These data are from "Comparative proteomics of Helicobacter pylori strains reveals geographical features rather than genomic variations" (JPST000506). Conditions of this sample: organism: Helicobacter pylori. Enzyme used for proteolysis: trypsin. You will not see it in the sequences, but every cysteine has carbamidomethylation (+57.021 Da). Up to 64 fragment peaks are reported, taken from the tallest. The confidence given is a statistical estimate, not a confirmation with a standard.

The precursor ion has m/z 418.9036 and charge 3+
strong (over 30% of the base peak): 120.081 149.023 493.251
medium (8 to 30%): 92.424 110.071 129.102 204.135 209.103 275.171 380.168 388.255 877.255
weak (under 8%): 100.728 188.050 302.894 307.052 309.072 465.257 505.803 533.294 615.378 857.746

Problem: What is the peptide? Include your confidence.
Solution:
1. HAGNIFNLLAGK, probability 99%

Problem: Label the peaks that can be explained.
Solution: Imm-H 110.07, Imm-F 120.08, y1-H2O 129.10, y2 204.14, b2 209.10, y3 275.17, b4 380.17, y4 388.26, a5 465.26, b5 493.25, y6 615.38

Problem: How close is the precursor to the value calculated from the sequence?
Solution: The expected m/z is 418.9033, making the error +0.7 ppm.